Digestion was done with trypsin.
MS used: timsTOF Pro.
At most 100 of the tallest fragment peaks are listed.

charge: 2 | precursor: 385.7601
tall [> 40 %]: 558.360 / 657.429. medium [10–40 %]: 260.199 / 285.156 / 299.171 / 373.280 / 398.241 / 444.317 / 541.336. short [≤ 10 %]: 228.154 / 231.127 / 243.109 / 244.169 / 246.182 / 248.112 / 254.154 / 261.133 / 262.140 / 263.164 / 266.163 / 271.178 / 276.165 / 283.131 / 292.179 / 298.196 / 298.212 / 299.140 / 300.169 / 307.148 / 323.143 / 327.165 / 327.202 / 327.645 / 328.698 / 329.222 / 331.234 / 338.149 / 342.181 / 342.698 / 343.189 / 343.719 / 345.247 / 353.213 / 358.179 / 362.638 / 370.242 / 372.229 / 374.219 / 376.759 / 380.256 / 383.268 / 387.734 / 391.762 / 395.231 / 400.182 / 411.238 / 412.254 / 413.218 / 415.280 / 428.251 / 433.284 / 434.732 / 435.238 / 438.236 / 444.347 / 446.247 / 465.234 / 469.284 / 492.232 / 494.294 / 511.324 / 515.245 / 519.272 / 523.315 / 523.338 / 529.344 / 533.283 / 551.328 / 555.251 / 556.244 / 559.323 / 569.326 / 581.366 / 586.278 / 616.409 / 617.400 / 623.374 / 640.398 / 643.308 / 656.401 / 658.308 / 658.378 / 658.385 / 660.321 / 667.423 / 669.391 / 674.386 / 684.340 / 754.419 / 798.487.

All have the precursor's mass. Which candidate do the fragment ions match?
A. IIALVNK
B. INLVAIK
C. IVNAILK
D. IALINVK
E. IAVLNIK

Answer: C

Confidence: 90%
Annotated peaks: y2 (260.20); int VNA (285.16); int AIL (298.21); int NAI (299.17); b3 (327.20); y6^2 (329.22); a4 (370.24); y3 (373.28); parent-H2O^2 (376.76); b4 (398.24); int NAIL (412.25); y4 (444.32); b5-NH3 (494.29); b5 (511.32); y5-NH3 (541.34); y5 (558.36); y6-NH3 (640.40); y6 (657.43)